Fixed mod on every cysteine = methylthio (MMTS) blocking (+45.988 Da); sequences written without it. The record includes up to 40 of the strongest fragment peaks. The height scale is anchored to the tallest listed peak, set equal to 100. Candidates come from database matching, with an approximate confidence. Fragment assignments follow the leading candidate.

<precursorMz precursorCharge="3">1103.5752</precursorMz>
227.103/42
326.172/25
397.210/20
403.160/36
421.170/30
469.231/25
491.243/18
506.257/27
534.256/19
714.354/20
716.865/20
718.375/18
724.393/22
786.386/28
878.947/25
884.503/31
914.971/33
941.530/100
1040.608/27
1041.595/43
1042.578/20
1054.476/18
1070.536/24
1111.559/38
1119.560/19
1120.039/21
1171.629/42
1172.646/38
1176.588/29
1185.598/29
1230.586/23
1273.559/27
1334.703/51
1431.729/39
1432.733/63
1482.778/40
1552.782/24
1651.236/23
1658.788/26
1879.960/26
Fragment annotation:
| m/z | ion |
|---|---|
| 884.503 | y(8) |
| 941.530 | y(9) +G |
| 1040.608 | y(10) +V |
| 1171.629 | y(11) +M |
| 1334.703 | y(12) +Y |
| 1552.782 | y(14) +AF |
| 421.170 | b(4) |
| 534.256 | b(5) +I |
| 718.375 | b(7) +LA |
| 1431.729 | b(13) |
| 878.947 | b(16)^2 +PEV |
| 403.160 | b(4)-H2O |
| 506.257 | a(5) |
| 326.172 | int(PEV) |
| 397.210 | int(PEVA) |
| 469.231 | int(PIEE) |
| 1432.733 | b(13) iso1 |
Peptide candidates:
  GFSEILAGKYDHLPEVAFYMVGPIEEVVAK 90%
Modified residues: none; Molecular formula: C155H234N34O44S; Cleavages seen: 10 of 29; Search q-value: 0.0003; Protein's organism: Diaphorina citri; Residues whose order the peaks leave open: G1-E4, L6-A7, G8-L13, P14-V16, A17-F18, P23-K30

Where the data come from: Sample: Diaphorina citri. The study compares protein profiles of blue and non-blue (gray and yellow) color morphs of the Asian citrus psyllid, which differ in flight capacity and in how efficiently they transmit the Huanglongbing-associated bacterium. It also asks how infection with that bacterium changes the abundance of immunity-related proteins in each morph. Enzyme: trypsin. Instrument used: Q Exactive.